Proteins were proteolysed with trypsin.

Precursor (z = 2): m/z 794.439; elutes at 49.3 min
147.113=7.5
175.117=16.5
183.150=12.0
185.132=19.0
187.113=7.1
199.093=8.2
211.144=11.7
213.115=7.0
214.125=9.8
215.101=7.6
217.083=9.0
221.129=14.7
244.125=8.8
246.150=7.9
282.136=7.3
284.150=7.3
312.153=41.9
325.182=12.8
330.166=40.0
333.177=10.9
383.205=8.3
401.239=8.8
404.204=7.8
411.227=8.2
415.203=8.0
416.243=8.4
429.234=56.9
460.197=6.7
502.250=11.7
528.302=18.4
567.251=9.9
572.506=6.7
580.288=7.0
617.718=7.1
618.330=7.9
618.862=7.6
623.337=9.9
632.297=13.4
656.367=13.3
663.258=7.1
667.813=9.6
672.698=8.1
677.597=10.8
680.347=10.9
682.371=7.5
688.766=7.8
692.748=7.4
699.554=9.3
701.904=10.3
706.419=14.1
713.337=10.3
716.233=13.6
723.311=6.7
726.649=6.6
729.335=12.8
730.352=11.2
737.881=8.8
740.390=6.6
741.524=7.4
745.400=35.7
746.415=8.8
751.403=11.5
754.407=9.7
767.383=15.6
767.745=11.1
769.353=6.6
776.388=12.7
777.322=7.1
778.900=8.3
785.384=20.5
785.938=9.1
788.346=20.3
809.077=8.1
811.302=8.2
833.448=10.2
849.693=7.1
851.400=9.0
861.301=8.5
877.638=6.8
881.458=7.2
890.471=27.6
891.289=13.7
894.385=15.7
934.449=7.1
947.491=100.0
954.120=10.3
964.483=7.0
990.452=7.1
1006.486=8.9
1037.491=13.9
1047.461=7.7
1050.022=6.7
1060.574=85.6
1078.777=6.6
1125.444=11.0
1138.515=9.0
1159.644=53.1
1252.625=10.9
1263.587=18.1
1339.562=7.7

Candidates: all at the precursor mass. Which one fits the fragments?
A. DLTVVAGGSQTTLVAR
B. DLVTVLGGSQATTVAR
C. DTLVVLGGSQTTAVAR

C, i.e. DTLVVLGGSQTTAVAR. b and y ions matched: 7 for A, 9 for B and 11 for C.

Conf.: 99%
Marked peaks:
* 175.117 = y1
* 746.415 = y7
* 833.448 = y8
* 890.471 = y9
* 947.491 = y10
* 1060.574 = y11
* 1159.644 = y12
* 217.083 = b2
* 330.166 = b3
* 429.234 = b4
* 528.302 = b5
* 312.153 = b3-H2O
* 411.227 = b4-H2O
* 401.239 = a4